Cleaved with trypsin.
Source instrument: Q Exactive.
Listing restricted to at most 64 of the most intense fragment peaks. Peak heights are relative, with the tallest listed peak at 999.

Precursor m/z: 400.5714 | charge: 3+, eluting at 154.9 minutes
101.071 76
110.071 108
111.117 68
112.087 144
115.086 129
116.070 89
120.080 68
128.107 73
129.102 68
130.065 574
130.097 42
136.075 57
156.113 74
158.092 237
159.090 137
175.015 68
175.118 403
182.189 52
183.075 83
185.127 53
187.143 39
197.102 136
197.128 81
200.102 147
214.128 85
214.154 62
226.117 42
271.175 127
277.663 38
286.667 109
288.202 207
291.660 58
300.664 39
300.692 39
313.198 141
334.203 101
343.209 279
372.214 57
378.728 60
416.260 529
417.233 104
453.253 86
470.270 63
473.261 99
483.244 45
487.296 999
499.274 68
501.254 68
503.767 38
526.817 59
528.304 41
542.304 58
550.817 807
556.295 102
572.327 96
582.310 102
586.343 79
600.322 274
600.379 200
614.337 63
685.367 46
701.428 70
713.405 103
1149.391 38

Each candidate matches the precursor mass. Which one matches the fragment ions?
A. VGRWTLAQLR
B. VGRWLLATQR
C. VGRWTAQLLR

A

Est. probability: 99%
Peak identities:
y4: 487.30
y9 2+: 550.82
y3: 416.26
y1: 175.12
b5: 600.32
y1-NH3: 158.09
y2: 288.20
y5: 600.38
AQ internal: 200.10
R-NH3 immonium: 112.09
b3: 313.20
W immonium: 159.09
y2-NH3: 271.18
b6: 713.41
b5-H2O: 582.31
a5: 572.33
GR internal: 214.13
Q immonium: 101.07
y6: 701.43
b4: 499.27
a2: 129.10
GRWT internal: 501.25
y4-NH3: 470.27
y9-NH3 2+: 542.30
b5-H2O 2+: 291.66
LA internal: 185.13
y5 2+: 300.69
b5 2+: 300.66